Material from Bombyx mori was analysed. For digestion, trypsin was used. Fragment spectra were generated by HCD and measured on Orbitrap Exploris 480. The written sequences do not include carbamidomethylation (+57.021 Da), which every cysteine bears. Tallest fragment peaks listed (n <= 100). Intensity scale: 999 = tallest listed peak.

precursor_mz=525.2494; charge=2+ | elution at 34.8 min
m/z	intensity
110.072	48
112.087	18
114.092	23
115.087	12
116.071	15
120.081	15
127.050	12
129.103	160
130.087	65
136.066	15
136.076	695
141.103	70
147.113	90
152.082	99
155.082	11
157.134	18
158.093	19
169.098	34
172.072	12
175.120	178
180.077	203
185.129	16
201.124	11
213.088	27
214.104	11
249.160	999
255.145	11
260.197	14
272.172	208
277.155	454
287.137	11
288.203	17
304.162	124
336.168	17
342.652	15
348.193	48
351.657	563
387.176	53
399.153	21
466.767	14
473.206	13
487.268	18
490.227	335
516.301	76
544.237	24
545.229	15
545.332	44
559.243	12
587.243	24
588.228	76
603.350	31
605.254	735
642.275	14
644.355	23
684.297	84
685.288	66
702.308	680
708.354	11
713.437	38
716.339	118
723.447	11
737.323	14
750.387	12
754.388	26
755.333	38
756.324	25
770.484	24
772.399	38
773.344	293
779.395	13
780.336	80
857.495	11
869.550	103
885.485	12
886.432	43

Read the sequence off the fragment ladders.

The precursor, m/z 525.2494 with charge state 2+, has neutral mass 1048.484 Da.

Beginning at water plus a proton (19.018), read the y ions from the C-terminus:
y1 175.120: +156.102 = R
y2 304.162: +129.042 = E
y? 490.227: +186.065 = a mass that would fit W, or A + D, or E + G
y? 605.254: +115.027 = perhaps D
y? 702.308: +97.054 = P
y? 773.344: +71.036 = A
y? 886.432: +113.088 = L/I
The last y ion falls 163.06 short of MH+, which corresponds to Y

b series | from N-terminus | start H+ (1.007):
b2 277.155: +276.148 = a mass that would fit L/I + Y
b3 348.193: +71.038 = A

These singly charged ions give only part of the sequence: YLAP[gap 115.027][gap 186.065]ER. Any L could be I.

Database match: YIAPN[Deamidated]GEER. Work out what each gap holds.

N[Deamidated] accounts for the 115.027 gap (calc. 115.027).
GE accounts for the 186.065 gap (calc. 186.064).
The peptide's calculated mass is 1048.483 Da.

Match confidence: 0.99
Ions assigned: y1 175.120, y2 304.162, y4 490.227, y5 605.254, y6 702.308, y6++ 351.657, y7 773.344, y7++ 387.176, y8 886.432, b2 277.155, b3 348.193, y1-NH3 158.093, y2-NH3 287.137, y4-NH3 473.206, y5-H2O 587.243, y5-NH3 588.228, y6-H2O 684.297, y6-NH3 685.288, y6-H2O++ 342.652, y7-H2O 755.333, y7-NH3 756.324, a2 249.160, int(AP-CO) 141.103, int(IA-CO) 157.134, int(AP) 169.098, int(IA) 185.129, int(PN[Deamidated]) 213.088, int(PN[Deamidated]GE) 399.153, R-NH3 immonium 112.087, Y immonium 136.076